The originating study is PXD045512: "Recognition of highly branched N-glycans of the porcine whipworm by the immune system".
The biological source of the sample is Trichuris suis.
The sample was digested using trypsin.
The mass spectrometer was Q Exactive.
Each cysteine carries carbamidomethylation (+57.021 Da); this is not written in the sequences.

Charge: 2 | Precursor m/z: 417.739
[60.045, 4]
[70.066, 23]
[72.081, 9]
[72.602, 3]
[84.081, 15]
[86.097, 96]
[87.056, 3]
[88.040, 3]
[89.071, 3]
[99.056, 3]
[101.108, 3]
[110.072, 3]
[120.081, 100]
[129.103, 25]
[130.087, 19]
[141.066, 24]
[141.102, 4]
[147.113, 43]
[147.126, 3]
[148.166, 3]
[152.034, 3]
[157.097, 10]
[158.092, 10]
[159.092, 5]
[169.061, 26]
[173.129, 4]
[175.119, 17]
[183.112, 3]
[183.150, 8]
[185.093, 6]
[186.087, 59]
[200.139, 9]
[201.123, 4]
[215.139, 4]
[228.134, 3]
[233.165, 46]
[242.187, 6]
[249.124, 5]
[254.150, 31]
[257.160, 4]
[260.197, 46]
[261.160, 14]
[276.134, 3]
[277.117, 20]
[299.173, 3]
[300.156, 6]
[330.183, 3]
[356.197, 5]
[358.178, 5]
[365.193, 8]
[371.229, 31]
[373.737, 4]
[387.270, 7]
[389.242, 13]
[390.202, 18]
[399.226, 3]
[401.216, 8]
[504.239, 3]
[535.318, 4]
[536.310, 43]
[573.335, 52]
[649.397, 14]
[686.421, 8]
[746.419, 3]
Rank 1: ANIFELK
ID confidence: very high
Alternative assignments: none
Mods: none
Intensity explained: 69%
Cleavages seen: 5 of 6
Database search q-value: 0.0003
Measured neutral mass: 833.463 Da
Residues the ladder does not order: A1-N2
Fragment annotation:
[60.045, 4] = none
[70.066, 23] = none
[72.081, 9] = none
[72.602, 3] = none
[84.081, 15] = imm. K-NH3
[86.097, 96] = imm. L/I
[87.056, 3] = imm. N
[88.040, 3] = none
[89.071, 3] = none
[99.056, 3] = none
[101.108, 3] = imm. K
[110.072, 3] = none
[120.081, 100] = imm. F
[129.103, 25] = y_1-H2O
[130.087, 19] = y_1-NH3
[141.066, 24] = none
[141.102, 4] = none
[147.113, 43] = y_1
[147.126, 3] = none
[148.166, 3] = none
[152.034, 3] = none
[157.097, 10] = none
[158.092, 10] = a_2
[159.092, 5] = none
[169.061, 26] = b_2-NH3
[173.129, 4] = none
[175.119, 17] = none
[183.112, 3] = none
[183.150, 8] = none
[185.093, 6] = none
[186.087, 59] = b_2
[200.139, 9] = internal-NI-CO
[201.123, 4] = none
[215.139, 4] = none
[228.134, 3] = internal-NI
[233.165, 46] = internal-IF-CO
[242.187, 6] = y_2-H2O
[249.124, 5] = internal-FE-CO
[254.150, 31] = none
[257.160, 4] = none
[260.197, 46] = y_2
[261.160, 14] = internal-IF
[276.134, 3] = none
[277.117, 20] = internal-FE
[299.173, 3] = b_3
[300.156, 6] = none
[330.183, 3] = none
[356.197, 5] = none
[358.178, 5] = none
[365.193, 8] = none
[371.229, 31] = y_3-H2O
[373.737, 4] = none
[387.270, 7] = none
[389.242, 13] = y_3
[390.202, 18] = internal-IFE
[399.226, 3] = none
[401.216, 8] = none
[504.239, 3] = none
[535.318, 4] = none
[536.310, 43] = y_4
[573.335, 52] = none
[649.397, 14] = y_5
[686.421, 8] = none
[746.419, 3] = y_6-NH3